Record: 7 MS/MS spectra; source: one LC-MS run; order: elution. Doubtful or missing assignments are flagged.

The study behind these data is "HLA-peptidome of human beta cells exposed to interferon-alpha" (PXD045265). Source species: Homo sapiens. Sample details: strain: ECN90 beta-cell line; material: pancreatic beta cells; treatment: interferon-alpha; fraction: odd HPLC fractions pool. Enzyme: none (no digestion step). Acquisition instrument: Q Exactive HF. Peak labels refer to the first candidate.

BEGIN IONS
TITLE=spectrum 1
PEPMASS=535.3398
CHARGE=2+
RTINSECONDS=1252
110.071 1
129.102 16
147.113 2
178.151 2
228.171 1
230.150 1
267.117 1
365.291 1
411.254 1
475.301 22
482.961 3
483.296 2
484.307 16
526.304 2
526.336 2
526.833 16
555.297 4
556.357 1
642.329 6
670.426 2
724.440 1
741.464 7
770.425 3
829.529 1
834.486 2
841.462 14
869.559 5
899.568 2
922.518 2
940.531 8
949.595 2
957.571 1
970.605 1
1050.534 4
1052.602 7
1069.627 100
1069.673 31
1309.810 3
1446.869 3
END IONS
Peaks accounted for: y1+ +K = 147.113, y7+ = 741.464, y8+ +K = 869.559, y9+ +T = 970.605, y1-H2O+ = 129.102, y7-NH3+ = 724.440, precursor-H2O++ = 526.336, precursor-NH3++ = 526.833, precursor+ = 1069.673
Potential peptides:
1. VTKPIKGAQK (70%)
2. LSKAAVPQKK (20%)
The evidence is split between these peptides.
Observed mass: 1068.665 Da

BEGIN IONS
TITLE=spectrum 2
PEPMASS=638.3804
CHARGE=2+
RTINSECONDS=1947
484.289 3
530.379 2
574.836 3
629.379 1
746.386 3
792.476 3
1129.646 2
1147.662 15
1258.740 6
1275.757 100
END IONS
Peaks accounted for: y4+ = 530.379, y6+ +FD = 792.476, b4+ = 484.289, b6+ +FD = 746.386, b9+ +VKR = 1129.646, precursor-H2O++ = 629.379, precursor+ = 1275.757
Potential peptides:
1. RVLDFDVKRK (90%)
Calculated mass: 1274.7459 Da
Matched intensity: 82%
Species: Homo sapiens
Observed mass: 1274.746 Da
Stretches of unproven order: R1-D4, F5-D6, V7-R9

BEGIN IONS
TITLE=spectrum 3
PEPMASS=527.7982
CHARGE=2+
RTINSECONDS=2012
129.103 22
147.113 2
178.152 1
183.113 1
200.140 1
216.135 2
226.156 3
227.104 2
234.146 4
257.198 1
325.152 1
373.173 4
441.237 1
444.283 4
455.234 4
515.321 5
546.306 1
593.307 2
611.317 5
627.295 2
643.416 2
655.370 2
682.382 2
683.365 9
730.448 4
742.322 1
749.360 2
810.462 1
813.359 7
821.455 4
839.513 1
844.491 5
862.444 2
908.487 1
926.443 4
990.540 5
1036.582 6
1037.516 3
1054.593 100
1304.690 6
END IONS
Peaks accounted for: y1+ +K = 147.113, y2+ +S = 234.146, y4+ +PL = 444.283, y5+ +A = 515.321, y6+ +K = 643.416, y7+ +S = 730.448, y8+ +N = 844.491, b3+ +[Gln->pyro-Glu]-QVN = 325.152, b6+ +SKA = 611.317, b8+ +PL = 821.455, b9+ +S = 908.487, y1-H2O+ = 129.103, y2-H2O+ = 216.135, b6-H2O+ = 593.307, a2+ = 183.113, precursor+ = 1054.593
Potential peptides:
1. [Gln->pyro-Glu]-QVNSKAPLSK (99%)
Calculated mass: 1053.5819 Da
Matched intensity: 70%
Species: Homo sapiens
Observed mass: 1053.582 Da
Stretches of unproven order: Q1-V2, P7-L8

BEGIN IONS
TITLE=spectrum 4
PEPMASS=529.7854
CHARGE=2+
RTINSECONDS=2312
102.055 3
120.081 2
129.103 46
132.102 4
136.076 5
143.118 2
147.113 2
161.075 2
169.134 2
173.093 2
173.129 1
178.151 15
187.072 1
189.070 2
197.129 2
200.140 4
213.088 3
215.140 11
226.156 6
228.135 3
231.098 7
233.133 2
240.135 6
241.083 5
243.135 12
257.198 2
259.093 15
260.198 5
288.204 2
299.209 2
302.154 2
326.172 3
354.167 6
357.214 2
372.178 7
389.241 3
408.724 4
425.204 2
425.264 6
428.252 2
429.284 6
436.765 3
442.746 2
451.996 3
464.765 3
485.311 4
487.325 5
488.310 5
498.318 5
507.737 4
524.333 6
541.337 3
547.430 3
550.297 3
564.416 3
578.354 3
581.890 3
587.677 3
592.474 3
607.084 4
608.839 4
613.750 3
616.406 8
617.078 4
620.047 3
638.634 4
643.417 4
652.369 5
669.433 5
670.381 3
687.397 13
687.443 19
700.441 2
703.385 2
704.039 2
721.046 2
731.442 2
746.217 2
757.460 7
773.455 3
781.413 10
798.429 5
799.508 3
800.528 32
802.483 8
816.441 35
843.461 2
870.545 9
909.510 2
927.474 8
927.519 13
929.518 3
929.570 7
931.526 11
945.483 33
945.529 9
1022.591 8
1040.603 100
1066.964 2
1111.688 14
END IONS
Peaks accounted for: y1+ +I = 132.102, y2+ +R = 288.204, y3+ +H = 425.264, y4+ +V = 524.333, y5+ +Y = 687.397, y6+ +E = 816.441, y6++ = 408.724, y7+ +E = 945.483, b2+ +IE = 243.135, b3+ +E = 372.178, b7+ = 927.474, y6-H2O+ = 798.429, b3-H2O+ = 354.167, a2+ = 215.140, Imm-E = 102.055, Imm-Y = 136.076
Potential peptides:
1. IEEYVHRI (99%)
Calculated mass: 1057.5556 Da
Matched intensity: 23%
Observed mass: 1057.556 Da
Stretches of unproven order: none
Probable co-eluting peptide: EEIAKVEKL (2+), giving b2+ = 259.093, y2+ = 260.198, y3+ = 389.241, y4+ = 488.310, y5+ = 616.406, b6+ = 670.381, y6+ = 687.443, y7+ = 800.528, b8+ = 927.519, y8+ = 929.570

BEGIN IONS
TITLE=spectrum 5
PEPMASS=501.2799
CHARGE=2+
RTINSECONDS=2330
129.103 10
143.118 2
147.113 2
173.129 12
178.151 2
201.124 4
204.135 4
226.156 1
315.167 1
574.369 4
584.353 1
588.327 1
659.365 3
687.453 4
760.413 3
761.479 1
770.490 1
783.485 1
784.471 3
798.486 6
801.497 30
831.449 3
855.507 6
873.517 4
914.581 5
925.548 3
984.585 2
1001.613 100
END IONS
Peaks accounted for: y4+ = 588.327, y5+ +A = 659.365, y6+ +T = 760.413, y7+ +A = 831.449, a2+ = 143.118
Potential peptides:
1. GLATAYIHR (90%)
Calculated mass: 1000.5454 Da
Matched intensity: 5%
Species: Homo sapiens
Observed mass: 1000.545 Da
Stretches of unproven order: G1-L2, Y6-R9

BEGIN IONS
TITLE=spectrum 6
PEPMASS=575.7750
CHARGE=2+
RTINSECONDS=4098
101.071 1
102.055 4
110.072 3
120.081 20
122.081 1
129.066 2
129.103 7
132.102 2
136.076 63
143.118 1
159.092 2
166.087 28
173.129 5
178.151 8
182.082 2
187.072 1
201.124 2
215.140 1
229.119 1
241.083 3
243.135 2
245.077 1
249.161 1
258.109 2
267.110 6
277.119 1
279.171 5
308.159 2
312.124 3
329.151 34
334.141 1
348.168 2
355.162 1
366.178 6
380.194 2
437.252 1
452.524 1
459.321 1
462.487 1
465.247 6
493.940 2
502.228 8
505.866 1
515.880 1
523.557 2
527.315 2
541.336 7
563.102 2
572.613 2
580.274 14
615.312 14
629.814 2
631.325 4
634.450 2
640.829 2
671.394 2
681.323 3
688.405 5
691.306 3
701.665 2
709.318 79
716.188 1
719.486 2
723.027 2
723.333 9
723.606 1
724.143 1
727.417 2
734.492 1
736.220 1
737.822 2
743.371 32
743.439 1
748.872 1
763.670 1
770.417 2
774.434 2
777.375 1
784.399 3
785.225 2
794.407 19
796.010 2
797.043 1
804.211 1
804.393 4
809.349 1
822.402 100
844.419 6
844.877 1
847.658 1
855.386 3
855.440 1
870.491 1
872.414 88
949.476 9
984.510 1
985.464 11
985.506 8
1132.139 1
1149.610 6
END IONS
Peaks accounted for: y1+ +F = 166.087, y2+ +Y = 329.151, b2+ +HE = 267.110, b3+ +V = 366.178, b4+ +V = 465.247, b5+ +D = 580.274, b6+ +E = 709.318, b6++ = 355.162, b7+ +I = 822.402, b8+ +Y = 985.464, b3-H2O+ = 348.168, b6-H2O+ = 691.306, b7-H2O+ = 804.393, a4+ = 437.252, a6+ = 681.323, a7+ = 794.407, internal-EV-CO = 201.124, internal-EI-CO = 215.140, internal-EV = 229.119, internal-EI = 243.135, internal-DE = 245.077, Imm-E = 102.055, Imm-H = 110.072, Imm-F = 120.081, Imm-Y = 136.076
Potential peptides:
1. HEVVDEIYF (99%)
Calculated mass: 1149.5342 Da
Matched intensity: 57%
Species: Homo sapiens
Observed mass: 1149.535 Da
Stretches of unproven order: H1-E2

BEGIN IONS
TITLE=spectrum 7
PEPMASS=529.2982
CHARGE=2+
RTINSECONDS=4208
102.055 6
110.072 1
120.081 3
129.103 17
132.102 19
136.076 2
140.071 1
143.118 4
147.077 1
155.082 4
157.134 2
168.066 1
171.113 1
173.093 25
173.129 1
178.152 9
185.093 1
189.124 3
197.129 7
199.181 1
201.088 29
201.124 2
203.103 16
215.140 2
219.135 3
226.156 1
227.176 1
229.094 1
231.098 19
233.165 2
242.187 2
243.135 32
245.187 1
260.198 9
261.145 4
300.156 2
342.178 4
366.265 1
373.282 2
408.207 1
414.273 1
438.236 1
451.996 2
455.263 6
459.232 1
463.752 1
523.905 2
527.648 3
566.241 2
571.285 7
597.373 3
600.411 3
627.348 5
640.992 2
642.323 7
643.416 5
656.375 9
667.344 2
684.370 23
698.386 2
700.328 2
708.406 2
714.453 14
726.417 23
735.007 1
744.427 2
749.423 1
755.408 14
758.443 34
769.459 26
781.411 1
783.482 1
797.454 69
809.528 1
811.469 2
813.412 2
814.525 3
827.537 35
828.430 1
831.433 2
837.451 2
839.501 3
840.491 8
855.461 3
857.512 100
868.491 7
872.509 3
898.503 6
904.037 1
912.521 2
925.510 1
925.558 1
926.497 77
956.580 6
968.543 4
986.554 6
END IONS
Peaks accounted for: y1+ +I = 132.102, y2+ +E = 261.145, y5+ +RLL = 643.416, y6+ +D = 758.443, y7+ +V = 857.512, y8+ +E = 986.554, b2+ +AE = 201.088, b3+ +V = 300.156, b5+ +DR = 571.285, b6+ +L = 684.370, b7+ +L = 797.454, b8+ +E = 926.497, b8++ = 463.752, y2-H2O+ = 243.135, y7-H2O+ = 839.501, y7-NH3+ = 840.491, y8-H2O+ = 968.543, b6-NH3+ = 667.344, a2+ = 173.093, a6+ = 656.375, a7+ = 769.459, a8+ = 898.503, internal-LL-CO = 199.181, internal-LL = 227.176, Imm-E = 102.055
Potential peptides:
1. AEVDRLLEI (99%)
Calculated mass: 1056.5815 Da
Matched intensity: 63%
Observed mass: 1056.582 Da
Stretches of unproven order: none
Probable co-eluting peptide: TEINNLLKL (2+), giving b2+ = 231.098, y2+ = 260.198, y3+ = 373.282, y5+ = 600.411, y6+ = 714.453, y7+ = 827.537, y8+ = 956.580